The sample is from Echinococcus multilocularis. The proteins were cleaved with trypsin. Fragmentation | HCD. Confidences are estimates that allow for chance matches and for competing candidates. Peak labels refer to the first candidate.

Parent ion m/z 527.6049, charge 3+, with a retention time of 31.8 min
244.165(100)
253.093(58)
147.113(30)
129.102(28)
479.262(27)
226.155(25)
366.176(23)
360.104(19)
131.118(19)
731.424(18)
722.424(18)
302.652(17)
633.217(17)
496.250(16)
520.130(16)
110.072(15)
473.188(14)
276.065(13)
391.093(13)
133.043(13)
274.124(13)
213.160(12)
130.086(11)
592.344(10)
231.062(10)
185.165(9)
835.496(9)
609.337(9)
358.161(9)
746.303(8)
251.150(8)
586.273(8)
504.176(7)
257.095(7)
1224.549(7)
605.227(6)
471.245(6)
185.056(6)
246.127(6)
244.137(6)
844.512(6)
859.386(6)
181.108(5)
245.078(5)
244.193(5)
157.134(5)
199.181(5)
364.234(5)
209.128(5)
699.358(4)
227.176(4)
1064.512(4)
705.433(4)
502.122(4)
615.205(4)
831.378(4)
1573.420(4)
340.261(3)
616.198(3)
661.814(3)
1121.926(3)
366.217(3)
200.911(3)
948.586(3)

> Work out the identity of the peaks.
immonium H 110.072, y1-H2O 129.102, y1-NH3 130.086, immonium C(cam) 133.043, y1 147.113, y2-H2O 226.155, y2 244.165, a2 246.127, b2 274.124, int. LIL 340.261, int. DEL 358.161, int. DDE 360.104, int. LIH 364.234, int. IHD 366.176, int. C[Carbamidomethyl]DD 391.093, int. DELI 471.245, int. DDEL 473.188, int. LIHD 479.262, y4 496.250, b4 504.176, a5 605.227, y5 609.337, b5-H2O 615.205, b5 633.217, y6 722.424, b6 746.303, y7 835.496, b7 859.386, y8 948.586

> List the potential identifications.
{"IC[Carbamidomethyl]DDELILIHDPK": "secure"}

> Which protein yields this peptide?
T-complex protein 1 subunit alpha (EmuJ_000826700, A0A068YEM2), residues 360 to 372.

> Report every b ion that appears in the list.
b2, b4, b5, b6 and b7.

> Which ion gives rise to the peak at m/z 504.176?
Ion b4 is the peak at m/z 504.176: the first 4 residues (ICDD), charge 1+.

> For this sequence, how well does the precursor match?
Referenced to the computed m/z of 527.6045, the error is +0.8 ppm.